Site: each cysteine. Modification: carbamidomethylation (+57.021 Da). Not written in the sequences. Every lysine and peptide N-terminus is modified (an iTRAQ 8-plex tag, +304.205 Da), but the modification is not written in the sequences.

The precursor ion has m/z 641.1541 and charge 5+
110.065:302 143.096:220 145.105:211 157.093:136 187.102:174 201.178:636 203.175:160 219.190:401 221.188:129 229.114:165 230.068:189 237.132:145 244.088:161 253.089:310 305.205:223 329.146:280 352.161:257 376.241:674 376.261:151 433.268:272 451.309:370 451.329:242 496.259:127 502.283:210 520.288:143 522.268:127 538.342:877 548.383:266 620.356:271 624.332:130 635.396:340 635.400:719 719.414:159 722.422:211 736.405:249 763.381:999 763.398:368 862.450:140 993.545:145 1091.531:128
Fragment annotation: y1 (451.309), y2 (538.342), y3 (635.400), y4 (722.422), b1 (376.241), b2 (433.268), b5 (763.381), b6 (862.450), b8 (1091.531), b3-H2O (502.283), int(VDH) (352.161)
Interpretation: AGSQDVNDVLTAVDHVISLGLASPSK
ID confidence: good
Mods: only the fixed ones; Matched intensity: 43%; Bond coverage: 9 of 25; Protein: acylaminoacyl-peptidase (Ahy_B02g060597, A0A445AJ02); Protein positions: 593-618; Neutral mass: 3200.734 Da; Residues whose order the peaks leave open: S3-D5, N7-D8, V9-A22

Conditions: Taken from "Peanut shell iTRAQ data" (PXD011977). Sample from Arachis hypogaea. Sample conditions: run type: fraction series; material: shell; extract: high-pH reversed-phase peptide fraction; itraq channels: mixed treatment conditions. Digestion protease: trypsin. Tandem mass spectra were obtained on TripleTOF 5600.